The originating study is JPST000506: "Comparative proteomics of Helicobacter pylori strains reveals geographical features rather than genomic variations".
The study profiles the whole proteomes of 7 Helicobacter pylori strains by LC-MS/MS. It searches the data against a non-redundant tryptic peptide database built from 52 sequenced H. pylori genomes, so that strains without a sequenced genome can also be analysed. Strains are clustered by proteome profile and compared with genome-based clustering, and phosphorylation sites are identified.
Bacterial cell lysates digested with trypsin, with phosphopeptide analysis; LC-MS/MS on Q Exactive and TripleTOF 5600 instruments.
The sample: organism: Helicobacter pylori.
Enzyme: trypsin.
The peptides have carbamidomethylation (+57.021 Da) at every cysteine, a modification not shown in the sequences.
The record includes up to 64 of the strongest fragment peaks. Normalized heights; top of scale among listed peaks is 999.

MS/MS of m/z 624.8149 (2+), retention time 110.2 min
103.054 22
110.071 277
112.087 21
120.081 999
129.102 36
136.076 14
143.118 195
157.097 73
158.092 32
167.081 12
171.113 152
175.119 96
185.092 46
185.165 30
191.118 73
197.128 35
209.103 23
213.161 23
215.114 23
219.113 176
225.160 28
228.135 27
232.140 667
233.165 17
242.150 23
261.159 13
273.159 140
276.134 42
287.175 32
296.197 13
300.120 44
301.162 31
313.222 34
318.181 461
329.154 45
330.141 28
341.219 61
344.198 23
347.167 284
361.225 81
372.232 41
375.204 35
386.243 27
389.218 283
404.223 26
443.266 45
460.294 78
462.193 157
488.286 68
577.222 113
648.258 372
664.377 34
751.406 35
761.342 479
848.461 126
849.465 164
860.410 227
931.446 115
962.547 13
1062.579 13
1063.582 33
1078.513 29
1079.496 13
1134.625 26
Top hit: GLFAVIADDN(deam)GR [99%]
Chemical formula: C54H85N15O19
Calculated monoisotopic mass: 1247.6146 Da
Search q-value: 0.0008
Protein match: Bifunctional DNA-directed RNA polymerase subunit beta-beta' (rpoBC, O25806)
Measured neutral mass: 1247.615 Da
Matched peaks: 120.081 -> imm. F, 232.140 -> y2, 761.342 -> y7, 318.181 -> b3, 648.258 -> y6, 347.167 -> y3, 389.218 -> b4, 860.410 -> y8, 143.118 -> a2, 219.113 -> internal-FA, 462.193 -> y4, 171.113 -> b2, 931.446 -> y9, 577.222 -> y5, 175.119 -> y1, 361.225 -> a4, 460.294 -> a5, 191.118 -> internal-FA-CO, 488.286 -> b5, 329.154 -> y3-H2O, 158.092 -> y1-NH3, 185.165 -> internal-VI-CO, 1078.513 -> y10, 330.141 -> y3-NH3, 215.114 -> y2-NH3, 213.161 -> internal-VI, 112.087 -> imm. R-NH3, 233.165 -> internal-LF-CO, 261.159 -> internal-LF